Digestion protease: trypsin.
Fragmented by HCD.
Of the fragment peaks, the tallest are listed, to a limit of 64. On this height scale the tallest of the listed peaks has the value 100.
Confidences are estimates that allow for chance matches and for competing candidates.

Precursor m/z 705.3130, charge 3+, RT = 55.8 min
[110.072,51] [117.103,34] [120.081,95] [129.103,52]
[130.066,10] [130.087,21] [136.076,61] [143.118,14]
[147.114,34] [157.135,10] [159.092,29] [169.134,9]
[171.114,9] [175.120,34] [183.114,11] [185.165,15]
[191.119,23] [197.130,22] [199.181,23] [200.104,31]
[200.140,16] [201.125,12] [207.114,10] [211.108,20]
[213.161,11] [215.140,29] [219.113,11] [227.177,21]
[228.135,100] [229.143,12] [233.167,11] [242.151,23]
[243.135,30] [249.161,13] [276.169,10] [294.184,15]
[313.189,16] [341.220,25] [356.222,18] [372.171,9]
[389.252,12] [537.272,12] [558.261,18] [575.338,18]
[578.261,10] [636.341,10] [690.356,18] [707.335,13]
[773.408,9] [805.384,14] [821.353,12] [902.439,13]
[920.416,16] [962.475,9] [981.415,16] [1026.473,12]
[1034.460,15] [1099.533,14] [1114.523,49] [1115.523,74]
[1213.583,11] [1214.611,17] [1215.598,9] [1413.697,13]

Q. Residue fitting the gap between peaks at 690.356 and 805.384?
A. The step is 115.028; aspartate (D) has residue mass 115.027 and matches it.

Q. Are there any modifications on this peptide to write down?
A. Nope.

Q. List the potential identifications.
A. AFAYHFEDVNDDDWITR, firm, 99%

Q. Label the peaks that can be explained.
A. immonium H at 110.072; immonium F at 120.081; immonium Y at 136.076; immonium W at 159.092; y1 at 175.120; a2 at 191.119; b2 at 219.113; y2 at 276.169; internal AYH at 372.171; y3 at 389.252; y9-H2O++ at 558.261; y4 at 575.338; y5 at 690.356; y6 at 805.384; y7 at 920.416; b8 at 981.415; y8 at 1034.460; y9-H2O at 1115.523

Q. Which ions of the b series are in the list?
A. b2 and b8.

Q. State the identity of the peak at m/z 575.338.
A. m/z 575.338 = y4; the last 4 residues (WITR), charge 1+.

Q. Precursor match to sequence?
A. Calculated m/z: 705.3132; error: -0.3 ppm.

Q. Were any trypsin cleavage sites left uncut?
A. It has none.